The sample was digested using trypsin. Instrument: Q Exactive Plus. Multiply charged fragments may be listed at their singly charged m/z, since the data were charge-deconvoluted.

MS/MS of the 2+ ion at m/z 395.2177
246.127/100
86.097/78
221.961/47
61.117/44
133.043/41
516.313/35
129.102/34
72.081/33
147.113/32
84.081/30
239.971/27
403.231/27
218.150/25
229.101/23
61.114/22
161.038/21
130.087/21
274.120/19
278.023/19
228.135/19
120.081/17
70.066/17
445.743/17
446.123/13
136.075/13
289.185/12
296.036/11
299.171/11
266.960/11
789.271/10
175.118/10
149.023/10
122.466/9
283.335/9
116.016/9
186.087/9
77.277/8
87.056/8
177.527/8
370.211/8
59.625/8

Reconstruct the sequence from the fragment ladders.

Precursor: m/z 395.2177; charge: 2+; neutral mass: 788.421 Da.

Take water plus a proton (19.018) as the start and read the y series from the C-terminus:
y1 147.113: +128.095 = K
y2 218.150: +71.037 = A
y3 289.185: +71.035 = A
y4 403.231: +114.046 = N
y5 516.313: +113.082 = L/I
MH+ minus the last y ion: 273.12 = a gap (could be C(+57.02) + L/I, or S + W, in either order)

Combined: <273.12>LNAAK. These steps give only the mass of each gap. L = Leu or Ile.

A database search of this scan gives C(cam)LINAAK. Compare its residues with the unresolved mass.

273.12 Da is C(cam)L, whose residues add up to 273.115.
Total: 788.421 Da calculated, 788.421 Da from the precursor.

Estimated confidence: confident, 99%
Assigned peaks:
| m/z | ion |
|---|---|
| 246.127 | a2 |
| 86.097 | imm(L/I) |
| 133.043 | a1 |
| 516.313 | y5 |
| 129.102 | y1-H2O |
| 147.113 | y1 |
| 84.081 | imm(K-NH3) |
| 403.231 | y4 |
| 218.150 | y2 |
| 130.087 | y1-NH3 |
| 274.120 | b2 |
| 228.135 | IN internal |
| 289.185 | y3 |
| 299.171 | INA internal |
| 186.087 | NA internal |
| 87.056 | imm(N) |